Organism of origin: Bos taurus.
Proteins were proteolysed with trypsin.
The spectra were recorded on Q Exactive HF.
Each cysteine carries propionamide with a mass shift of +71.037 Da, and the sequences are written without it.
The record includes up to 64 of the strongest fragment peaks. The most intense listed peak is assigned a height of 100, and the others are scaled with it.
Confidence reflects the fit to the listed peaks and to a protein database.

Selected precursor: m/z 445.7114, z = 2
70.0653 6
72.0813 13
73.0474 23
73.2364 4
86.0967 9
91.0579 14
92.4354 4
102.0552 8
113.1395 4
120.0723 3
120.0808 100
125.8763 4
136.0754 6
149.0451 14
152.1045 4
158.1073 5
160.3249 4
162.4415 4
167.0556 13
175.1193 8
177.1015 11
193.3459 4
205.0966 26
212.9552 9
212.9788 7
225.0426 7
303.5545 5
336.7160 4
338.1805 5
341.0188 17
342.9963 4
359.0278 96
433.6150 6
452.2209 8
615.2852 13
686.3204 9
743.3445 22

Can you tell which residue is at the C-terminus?
R (arginine).

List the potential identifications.
1. FGAYNYR	0.99

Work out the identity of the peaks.
| m/z | ion |
|---|---|
| 120.0808 | immonium F |
| 136.0754 | immonium Y |
| 175.1193 | y1 |
| 177.1015 | a2 |
| 205.0966 | b2 |
| 338.1805 | y2 |
| 452.2209 | y3 |
| 615.2852 | y4 |
| 686.3204 | y5 |
| 743.3445 | y6 |

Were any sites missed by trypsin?
Zero missed sites.

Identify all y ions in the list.
y1, y2, y3, y4, y5 and y6.

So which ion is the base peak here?
The ion at m/z 120.0808 is immonium F, corresponding to the immonium ion of phenylalanine.

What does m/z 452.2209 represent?
Ion y3 is the peak at m/z 452.2209: the last 3 residues (NYR), charge 1+.